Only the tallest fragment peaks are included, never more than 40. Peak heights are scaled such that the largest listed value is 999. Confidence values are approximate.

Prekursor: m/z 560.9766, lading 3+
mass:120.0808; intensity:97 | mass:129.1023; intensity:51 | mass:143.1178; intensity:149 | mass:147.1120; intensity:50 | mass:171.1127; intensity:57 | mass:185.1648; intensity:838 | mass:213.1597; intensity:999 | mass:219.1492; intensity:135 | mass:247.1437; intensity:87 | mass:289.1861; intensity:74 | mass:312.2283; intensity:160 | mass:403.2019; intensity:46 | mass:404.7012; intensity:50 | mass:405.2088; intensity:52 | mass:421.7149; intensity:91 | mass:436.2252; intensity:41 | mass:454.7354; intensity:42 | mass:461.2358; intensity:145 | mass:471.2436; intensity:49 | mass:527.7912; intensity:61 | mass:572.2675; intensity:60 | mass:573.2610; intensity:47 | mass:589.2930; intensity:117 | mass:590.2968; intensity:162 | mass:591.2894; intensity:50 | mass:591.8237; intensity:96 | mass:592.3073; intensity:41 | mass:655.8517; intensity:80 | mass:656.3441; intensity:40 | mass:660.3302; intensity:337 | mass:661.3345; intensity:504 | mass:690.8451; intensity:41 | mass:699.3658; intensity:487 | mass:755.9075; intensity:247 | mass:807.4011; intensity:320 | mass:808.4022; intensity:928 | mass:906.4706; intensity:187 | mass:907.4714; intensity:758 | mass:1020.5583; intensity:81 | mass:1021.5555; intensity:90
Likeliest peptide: GIISQQLVPRADGNGR (0.99)
PTMs: none | Elemental formula: C70H121N25O23 | Monoisotopic mass: 1679.9067 Da | Precursor mass error: +0.7 ppm | Explained intensity: 17% | Bonds covered: 7 of 15 | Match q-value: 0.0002 | Protein match: Twitching motility protein (Amuc_0165, B2ULW5) | Protein's organism: Akkermansia muciniphila | Observed mass: 1679.908 Da | Order not fixed by the main ion series: G1-I2, L7-V8, P9-D12, G13-R16
Ions assigned:
* 699.37 = y13^2
* 755.91 = y14^2
* 143.12 = a2
* 591.82 = y11^2
* 421.71 = y8^2
* 655.85 = y12^2
* 527.79 = y10^2
* 171.11 = b2
* 403.20 = y4
Probable co-eluting peptide: VLVFAQGDAAK, 2+, precursor 559.82. Ions: y1 147.11, b2 213.16, y3 289.19, b3 312.23, y5 461.24, y6 589.29, y7 660.33, y8 807.40, y9 906.47

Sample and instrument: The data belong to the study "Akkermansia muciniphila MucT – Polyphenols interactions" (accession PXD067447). Organism of origin: Akkermansia muciniphila ATCC BAA-835. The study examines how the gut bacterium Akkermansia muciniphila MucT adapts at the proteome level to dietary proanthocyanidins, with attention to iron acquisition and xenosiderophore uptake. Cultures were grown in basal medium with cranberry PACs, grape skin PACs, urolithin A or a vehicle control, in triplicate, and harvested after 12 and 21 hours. Sample conditions: strain: MucT (ATCC BAA-835); material: cells; medium: basal medium; treatment: vehicle control; time: 21 h. Enzyme used for proteolysis: trypsin. The spectra come from Orbitrap Exploris 480, and fragmentation was by HCD.